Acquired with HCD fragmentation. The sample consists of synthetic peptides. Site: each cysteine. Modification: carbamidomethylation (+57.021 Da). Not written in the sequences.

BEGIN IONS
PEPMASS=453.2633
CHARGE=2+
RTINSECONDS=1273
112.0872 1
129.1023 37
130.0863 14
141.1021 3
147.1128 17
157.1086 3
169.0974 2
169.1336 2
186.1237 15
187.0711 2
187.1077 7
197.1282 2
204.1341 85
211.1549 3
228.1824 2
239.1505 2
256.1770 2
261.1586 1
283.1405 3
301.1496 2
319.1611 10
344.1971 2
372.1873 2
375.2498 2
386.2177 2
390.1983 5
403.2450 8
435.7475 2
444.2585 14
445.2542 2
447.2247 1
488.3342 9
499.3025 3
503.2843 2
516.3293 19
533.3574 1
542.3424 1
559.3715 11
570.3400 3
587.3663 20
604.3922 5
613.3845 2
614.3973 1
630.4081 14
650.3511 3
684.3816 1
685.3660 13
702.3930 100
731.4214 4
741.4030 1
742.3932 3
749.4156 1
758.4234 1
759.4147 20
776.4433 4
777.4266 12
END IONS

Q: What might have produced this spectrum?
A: {"RVFLADGK": "confident"}

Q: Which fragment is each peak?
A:
mz,ion
112.0872,R-NH3 immonium
129.1023,y1-H2O
130.0863,y1-NH3
147.1128,y1
186.1237,y2-H2O
187.0711,AD internal
187.1077,y2-NH3
204.1341,y2
228.1824,a2
239.1505,b2-NH3
256.1770,b2
261.1586,FL internal
301.1496,y3-H2O
319.1611,y3
372.1873,y4-H2O
375.2498,a3
386.2177,b3-NH3
390.1983,y4
403.2450,b3
444.2585,precursor-H2O 2+
447.2247,FLAD internal
488.3342,a4
499.3025,b4-NH3
503.2843,y5
516.3293,b4
559.3715,a5
570.3400,b5-NH3
587.3663,b5
650.3511,y6
684.3816,b6-H2O
685.3660,b6-NH3
702.3930,b6
731.4214,a7
741.4030,b7-H2O
742.3932,b7-NH3
749.4156,y7
759.4147,b7